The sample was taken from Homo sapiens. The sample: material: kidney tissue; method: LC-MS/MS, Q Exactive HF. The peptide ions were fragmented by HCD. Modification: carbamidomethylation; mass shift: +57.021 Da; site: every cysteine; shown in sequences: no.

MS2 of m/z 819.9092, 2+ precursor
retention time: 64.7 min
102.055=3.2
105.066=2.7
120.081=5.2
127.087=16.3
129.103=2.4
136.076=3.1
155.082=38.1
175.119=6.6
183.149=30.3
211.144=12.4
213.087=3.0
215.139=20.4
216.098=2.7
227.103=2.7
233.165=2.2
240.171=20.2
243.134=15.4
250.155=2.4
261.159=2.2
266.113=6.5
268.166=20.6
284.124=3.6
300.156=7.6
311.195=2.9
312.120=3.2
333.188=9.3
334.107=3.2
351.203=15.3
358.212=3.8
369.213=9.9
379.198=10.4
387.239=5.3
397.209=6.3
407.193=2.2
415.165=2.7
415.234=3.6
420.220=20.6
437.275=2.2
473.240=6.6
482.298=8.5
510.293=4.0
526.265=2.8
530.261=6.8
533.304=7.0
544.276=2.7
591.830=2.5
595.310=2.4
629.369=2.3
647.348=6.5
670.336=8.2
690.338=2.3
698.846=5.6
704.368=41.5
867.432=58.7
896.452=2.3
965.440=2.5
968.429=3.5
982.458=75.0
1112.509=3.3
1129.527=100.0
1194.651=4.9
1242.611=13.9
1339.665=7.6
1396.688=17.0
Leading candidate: LEGPIFDYGNISGTR (0.99)
Formula: C73H111N19O24
Calculated mass: 1637.8049 Da
Error: -0.7 ppm
Bond coverage: 12 of 14
From protein: Ankyrin-3 (ANK3, Q12955)
Position in protein: 4170-4184
Order not fixed by the main ion series: L1-E2, G13-T14
Assignments: imm E (102.055), imm F (120.081), internal GP-28 (127.087), imm Y (136.076), internal GP (155.082), y1 (175.119), internal PI-28 (183.149), internal PI (211.144), a2 (215.139), internal IF-28 (233.165), b2 (243.134), internal IF (261.159), internal EGP-18 (266.113), internal GPI (268.166), internal EGP (284.124), b3 (300.156), y3 (333.188), internal PIF (358.212), a4 (369.213), b4-18 (379.198), b4 (397.209), internal GPIF (415.234), y4 (420.220), internal PIFD (473.240), a5 (482.298), b5 (510.293), y5 (533.304), y6 (647.348), y12^2+ (670.336), y13-17^2+ (690.338), y13^2+ (698.846), y7 (704.368), y8 (867.432), y9-17 (965.440), y9 (982.458), y10-17 (1112.509), y10 (1129.527), y11 (1242.611), y12 (1339.665), y13 (1396.688)